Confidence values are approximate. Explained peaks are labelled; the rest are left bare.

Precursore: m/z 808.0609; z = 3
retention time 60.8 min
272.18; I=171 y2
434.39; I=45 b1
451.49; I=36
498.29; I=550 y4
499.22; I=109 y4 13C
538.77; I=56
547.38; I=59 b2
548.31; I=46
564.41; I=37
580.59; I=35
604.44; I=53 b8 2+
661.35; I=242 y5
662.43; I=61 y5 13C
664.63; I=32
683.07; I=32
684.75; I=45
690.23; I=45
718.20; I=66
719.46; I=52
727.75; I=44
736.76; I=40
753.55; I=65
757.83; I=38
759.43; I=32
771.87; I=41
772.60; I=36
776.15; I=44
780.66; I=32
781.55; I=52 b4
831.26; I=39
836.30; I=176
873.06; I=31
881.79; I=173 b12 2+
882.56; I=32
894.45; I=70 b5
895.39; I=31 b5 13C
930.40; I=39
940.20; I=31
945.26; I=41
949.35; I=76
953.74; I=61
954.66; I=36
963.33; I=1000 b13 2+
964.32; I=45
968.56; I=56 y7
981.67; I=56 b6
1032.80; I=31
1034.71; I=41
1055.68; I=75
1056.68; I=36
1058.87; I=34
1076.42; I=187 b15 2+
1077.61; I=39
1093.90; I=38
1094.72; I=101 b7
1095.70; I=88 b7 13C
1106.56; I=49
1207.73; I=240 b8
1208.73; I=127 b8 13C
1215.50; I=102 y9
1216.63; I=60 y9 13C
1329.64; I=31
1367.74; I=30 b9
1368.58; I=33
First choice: [+304.2054]-ELSM[+15.9949]LSLIC[+57.0215]SC[+57.0215]FYPEPR (firm, 99%)
Modified residues: an iTRAQ 8-plex tag on the N-terminus, oxidation on M4, carbamidomethylation on C9 and carbamidomethylation on C11 | Elemental formula: C99[13C]7H168N25[15N]O32S3 | Share of listed intensity explained: 66% | Bonds covered: 12 of 16 | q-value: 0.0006 | Source protein: Stathmin-2 (Stmn2, P21818) | Measured neutral mass: 2421.161 Da | Residues the ladder does not order: S3-M4, C11-F12, P14-E15, P16-R17

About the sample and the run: The material is from Rattus rattus. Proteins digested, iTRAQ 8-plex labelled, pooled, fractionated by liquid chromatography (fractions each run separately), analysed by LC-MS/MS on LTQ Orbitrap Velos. Recorded for this sample: material: INS-1E insulinoma cells; strain: INS-1E. The protease here was trypsin. The mass spectrometer used was LTQ Orbitrap Velos, with CID as the fragmentation method. Fragment tolerance: 0.5 m/z.